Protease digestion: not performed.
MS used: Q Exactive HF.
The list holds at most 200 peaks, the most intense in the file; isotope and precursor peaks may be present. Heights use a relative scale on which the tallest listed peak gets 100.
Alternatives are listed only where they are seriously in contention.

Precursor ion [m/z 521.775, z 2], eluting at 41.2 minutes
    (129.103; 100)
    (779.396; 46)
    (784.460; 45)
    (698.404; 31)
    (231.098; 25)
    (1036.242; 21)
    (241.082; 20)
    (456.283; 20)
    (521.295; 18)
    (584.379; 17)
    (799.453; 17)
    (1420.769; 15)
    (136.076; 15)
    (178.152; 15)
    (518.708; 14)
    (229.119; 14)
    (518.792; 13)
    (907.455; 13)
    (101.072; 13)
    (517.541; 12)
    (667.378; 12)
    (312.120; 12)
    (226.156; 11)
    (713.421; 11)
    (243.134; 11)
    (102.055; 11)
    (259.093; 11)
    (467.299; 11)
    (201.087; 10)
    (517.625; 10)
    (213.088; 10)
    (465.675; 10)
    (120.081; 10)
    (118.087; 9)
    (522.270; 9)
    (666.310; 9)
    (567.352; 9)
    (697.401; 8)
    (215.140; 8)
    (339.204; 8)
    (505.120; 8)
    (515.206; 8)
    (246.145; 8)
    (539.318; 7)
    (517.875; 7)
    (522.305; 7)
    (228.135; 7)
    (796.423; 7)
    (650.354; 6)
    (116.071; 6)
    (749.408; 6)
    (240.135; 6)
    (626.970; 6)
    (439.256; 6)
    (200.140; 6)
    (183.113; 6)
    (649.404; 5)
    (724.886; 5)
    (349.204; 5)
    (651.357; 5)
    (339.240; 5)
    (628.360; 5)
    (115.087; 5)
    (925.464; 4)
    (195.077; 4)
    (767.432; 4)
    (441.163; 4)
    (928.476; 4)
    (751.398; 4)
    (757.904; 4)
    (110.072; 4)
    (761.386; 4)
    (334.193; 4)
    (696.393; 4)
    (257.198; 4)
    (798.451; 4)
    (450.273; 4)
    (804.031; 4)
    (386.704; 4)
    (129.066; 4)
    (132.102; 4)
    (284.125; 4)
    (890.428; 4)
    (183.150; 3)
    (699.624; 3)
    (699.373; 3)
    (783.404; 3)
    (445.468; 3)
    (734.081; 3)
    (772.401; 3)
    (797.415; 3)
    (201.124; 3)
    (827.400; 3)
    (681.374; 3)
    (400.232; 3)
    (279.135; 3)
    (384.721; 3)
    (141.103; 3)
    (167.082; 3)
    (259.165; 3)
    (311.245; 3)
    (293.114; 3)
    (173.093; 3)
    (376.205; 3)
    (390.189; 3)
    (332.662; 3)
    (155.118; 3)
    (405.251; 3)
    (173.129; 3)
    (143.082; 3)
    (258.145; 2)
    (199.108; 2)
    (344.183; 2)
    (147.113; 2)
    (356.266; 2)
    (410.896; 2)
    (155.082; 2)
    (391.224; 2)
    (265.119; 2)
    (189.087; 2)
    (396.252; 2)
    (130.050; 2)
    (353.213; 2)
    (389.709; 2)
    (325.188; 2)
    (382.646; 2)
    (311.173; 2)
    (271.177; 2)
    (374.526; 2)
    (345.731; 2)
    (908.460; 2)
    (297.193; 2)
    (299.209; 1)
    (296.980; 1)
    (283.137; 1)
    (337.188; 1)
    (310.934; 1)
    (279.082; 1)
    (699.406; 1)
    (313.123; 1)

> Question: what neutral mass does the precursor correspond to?
The neutral mass is 1041.535 Da, from (m/z − 1.00728) × 2.

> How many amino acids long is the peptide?
9 residues.

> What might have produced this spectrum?
EEAEKPLQV
Estimated confidence: high

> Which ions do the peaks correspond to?
101.07 -> Q immonium; 102.06 -> a1; 118.09 -> y1; 228.14 -> y2-H2O; 229.12 -> y2-NH3; 231.10 -> a2; 241.08 -> b2-H2O; 246.15 -> y2; 259.09 -> b2; 312.12 -> b3-H2O; 313.12 -> b3-H2O+i; 339.20 -> int. PLQ; 339.24 -> int. KPL; 439.26 -> y4-NH3; 441.16 -> b4-H2O; 456.28 -> y4; 467.30 -> int. KPLQ; 567.35 -> y5-NH3; 584.38 -> y5; 666.31 -> b6-H2O; 696.39 -> y6-NH3; 713.42 -> y6; 767.43 -> y7-NH3; 779.40 -> b7-H2O; 784.46 -> y7; 907.46 -> b8-H2O; 908.46 -> b8-H2O+i; 925.46 -> b8